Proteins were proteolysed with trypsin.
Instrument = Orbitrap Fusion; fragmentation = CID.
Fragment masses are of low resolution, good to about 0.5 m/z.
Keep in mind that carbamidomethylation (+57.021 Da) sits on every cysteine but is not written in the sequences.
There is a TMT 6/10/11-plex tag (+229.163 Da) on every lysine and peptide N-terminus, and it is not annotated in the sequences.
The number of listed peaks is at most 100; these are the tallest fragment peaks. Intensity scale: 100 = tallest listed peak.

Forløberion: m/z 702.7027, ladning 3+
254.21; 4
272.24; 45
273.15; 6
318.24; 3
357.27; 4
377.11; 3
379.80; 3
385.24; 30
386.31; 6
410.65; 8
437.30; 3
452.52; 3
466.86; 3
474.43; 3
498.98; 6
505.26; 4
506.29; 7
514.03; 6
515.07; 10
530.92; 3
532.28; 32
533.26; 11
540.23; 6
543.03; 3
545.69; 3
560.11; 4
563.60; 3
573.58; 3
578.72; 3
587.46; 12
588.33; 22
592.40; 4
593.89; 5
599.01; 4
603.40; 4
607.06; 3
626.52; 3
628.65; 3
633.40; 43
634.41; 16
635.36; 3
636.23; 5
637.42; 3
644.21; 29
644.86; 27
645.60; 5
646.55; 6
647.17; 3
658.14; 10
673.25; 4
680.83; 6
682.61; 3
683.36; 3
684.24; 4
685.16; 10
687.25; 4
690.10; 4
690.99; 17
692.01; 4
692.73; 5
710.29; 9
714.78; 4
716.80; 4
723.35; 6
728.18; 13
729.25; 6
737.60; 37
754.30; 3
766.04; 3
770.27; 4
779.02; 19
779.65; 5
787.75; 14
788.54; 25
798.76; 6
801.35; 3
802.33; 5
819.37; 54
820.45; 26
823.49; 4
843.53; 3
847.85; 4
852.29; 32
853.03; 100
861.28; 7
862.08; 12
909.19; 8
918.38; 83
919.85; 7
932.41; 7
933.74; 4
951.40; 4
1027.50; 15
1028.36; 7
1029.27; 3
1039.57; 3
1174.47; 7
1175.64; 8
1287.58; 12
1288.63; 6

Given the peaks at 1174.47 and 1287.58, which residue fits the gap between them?
The gap comes to 113.11. The residue that fits is leucine or isoleucine (L/I), residue mass 113.08.

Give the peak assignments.
b13 2+ at 918.38, y6 at 819.37, y2 at 272.24, y5 at 633.40, b10 2+ at 737.60, b12-H2O 2+ at 852.29, y4 at 532.28, y3 at 385.24, b9 2+ at 644.21, y6 isotope at 820.45, b11-H2O 2+ at 779.02, y5 isotope at 634.41, b7 at 1027.50, b11 2+ at 787.75, b9 at 1287.58, y4 isotope at 533.26, b4-H2O at 710.29, b13-H2O 2+ at 909.19, b8 at 1174.47, y7 at 932.41, b7 isotope at 1028.36, y3 isotope at 386.31, b9 isotope at 1288.63, b2 at 540.23, y7 2+ at 466.86

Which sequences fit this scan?
1) FYTSPSDFLWTFLPR, probability 0.99